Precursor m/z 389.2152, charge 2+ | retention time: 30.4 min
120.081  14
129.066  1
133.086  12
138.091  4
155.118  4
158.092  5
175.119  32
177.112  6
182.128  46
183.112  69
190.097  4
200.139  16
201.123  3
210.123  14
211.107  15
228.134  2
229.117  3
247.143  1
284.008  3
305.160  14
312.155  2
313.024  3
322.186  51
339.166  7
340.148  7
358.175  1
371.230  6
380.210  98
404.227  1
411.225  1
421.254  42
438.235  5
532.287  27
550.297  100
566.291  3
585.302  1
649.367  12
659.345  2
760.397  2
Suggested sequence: QVEVFR [high]
Mods: none; Formula: C35H56N10O10; Bonds covered: 5 of 5; Observed mass: 776.416 Da
Peak assignments:
120.081  14 [imm F]
129.066  1 [?]
133.086  12 [?]
138.091  4 [?]
155.118  4 [?]
158.092  5 [y1-NH3]
175.119  32 [y1]
177.112  6 [?]
182.128  46 [?]
183.112  69 [?]
190.097  4 [?]
200.139  16 [a2]
201.123  3 [internal VE-CO]
210.123  14 [b2-H2O]
211.107  15 [b2-NH3]
228.134  2 [b2]
229.117  3 [internal VE]
247.143  1 [internal VF]
284.008  3 [?]
305.160  14 [y2-NH3]
312.155  2 [?]
313.024  3 [?]
322.186  51 [y2]
339.166  7 [b3-H2O]
340.148  7 [b3-NH3]
358.175  1 [?]
371.230  6 [?]
380.210  98 [prec-H2O 2+]
404.227  1 [y3-NH3]
411.225  1 [?]
421.254  42 [y3]
438.235  5 [b4-H2O]
532.287  27 [y4-H2O]
550.297  100 [y4]
566.291  3 [?]
585.302  1 [b5-H2O]
649.367  12 [y5]
659.345  2 [?]
760.397  2 [?]

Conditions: Material from Homo sapiens was analysed. The protein sample was treated with trypsin for digestion. MS/MS fragmentation: HCD.